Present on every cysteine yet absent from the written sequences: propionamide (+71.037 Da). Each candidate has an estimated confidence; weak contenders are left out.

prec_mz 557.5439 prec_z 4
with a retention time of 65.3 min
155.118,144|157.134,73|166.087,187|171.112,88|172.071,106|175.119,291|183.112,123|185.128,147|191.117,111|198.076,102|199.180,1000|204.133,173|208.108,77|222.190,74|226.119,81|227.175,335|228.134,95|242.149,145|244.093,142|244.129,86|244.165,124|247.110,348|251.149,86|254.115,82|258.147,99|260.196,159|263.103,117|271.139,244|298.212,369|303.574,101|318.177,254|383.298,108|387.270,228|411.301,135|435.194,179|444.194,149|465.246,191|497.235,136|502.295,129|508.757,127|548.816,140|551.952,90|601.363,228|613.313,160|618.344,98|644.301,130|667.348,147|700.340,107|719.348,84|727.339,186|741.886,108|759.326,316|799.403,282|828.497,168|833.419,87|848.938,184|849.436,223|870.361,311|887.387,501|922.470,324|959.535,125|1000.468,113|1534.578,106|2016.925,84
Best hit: INGVFVDKEEHMQVVDLVR (prob. 99%)
Molecular formula: C98H159N27O30S
Precursor error: -0.1 ppm
Intensity explained: 27%
Organism: Bos taurus
Neutral mass: 2226.146 Da
Stretches of unproven order: I1-N2, G3-V4, K8-E9, E10-H11, Q13-V14, L17-V18
Matched peaks: 175.12 = y1, 387.27 = y3, 502.30 = y4, 601.36 = y5, 828.50 = y7, 959.54 = y8, 613.31 = y10(2+), 741.89 = y12(2+), 799.40 = y13(2+), 848.94 = y14(2+), 922.47 = y15(2+), 667.35 = y17(3+), 228.13 = b2, 700.34 = b12(2+), 271.14 = int(NGV), 849.44 = y14(2+) isotope

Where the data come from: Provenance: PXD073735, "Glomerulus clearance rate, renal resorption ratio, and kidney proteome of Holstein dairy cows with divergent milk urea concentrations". The sample comes from Bos taurus. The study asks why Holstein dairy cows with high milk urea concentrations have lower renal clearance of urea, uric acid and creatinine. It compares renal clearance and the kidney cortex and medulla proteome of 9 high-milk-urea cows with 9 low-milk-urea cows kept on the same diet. Experimental condition: strain: German Holstein; material: kidney cortex and medulla; medium: total mixed ration, 15% crude protein. The enzyme used for digestion was trypsin. The measurements were made on Q Exactive HF.